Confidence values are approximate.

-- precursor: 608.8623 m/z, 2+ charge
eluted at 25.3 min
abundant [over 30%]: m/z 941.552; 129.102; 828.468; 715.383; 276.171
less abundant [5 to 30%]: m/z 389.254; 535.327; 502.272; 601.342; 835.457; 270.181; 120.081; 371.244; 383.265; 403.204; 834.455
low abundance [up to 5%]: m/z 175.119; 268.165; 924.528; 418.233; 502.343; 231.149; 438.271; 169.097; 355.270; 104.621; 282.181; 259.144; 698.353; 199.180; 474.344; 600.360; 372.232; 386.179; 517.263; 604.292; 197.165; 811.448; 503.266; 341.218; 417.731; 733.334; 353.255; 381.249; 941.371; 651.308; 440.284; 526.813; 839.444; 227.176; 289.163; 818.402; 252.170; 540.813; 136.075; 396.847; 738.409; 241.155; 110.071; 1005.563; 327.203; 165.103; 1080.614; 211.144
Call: FKLINVVNNR (very high, 99%)
Mods: none
Elemental formula: C55H93N17O14
Calculated monoisotopic mass: 1215.7088 Da
Bonds covered: 9 of 9
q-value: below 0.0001
Protein match: PDZ domain-containing protein (Amuc_2107, B2UPN8)
Organism: Akkermansia muciniphila
Precursor neutral mass: 1215.710 Da
Order not shown by the fragments: none
Assigned peaks:
  120.081 imm F
  175.119 y1+
  199.180 internal LI-CO
  227.176 internal LI
  259.144 b2-NH3+
  276.171 b2+
  289.163 y2+
  327.203 internal INV
  355.270 internal KLI
  371.244 b3-H2O+
  372.232 b3-NH3+
  386.179 y3-NH3+
  389.254 b3+
  403.204 y3+
  440.284 internal LINV
  474.344 a4+
  502.272 y4+
  502.343 b4+
  526.813 y9-NH3++
  535.327 y9++
  601.342 y5+
  698.353 y6-NH3+
  715.383 y6+
  811.448 y7-NH3+
  828.468 y7+
  924.528 y8-NH3+
  941.552 y8+
Looks chimeric with: IPAVPPVCPPPK (2+, m/z 607.85): b2+ 211.144, b3+ 282.181, y3+ 341.218, b4+ 381.249, y4+ 438.271, y8+ 834.455

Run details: The sample originates from Akkermansia muciniphila ATCC BAA-835. Sample conditions: strain: MucT (ATCC BAA-835); material: cells; medium: basal medium; treatment: vehicle control; time: 21 h. The protease used was trypsin. Note that the data were acquired on Orbitrap Exploris 480 with HCD fragmentation.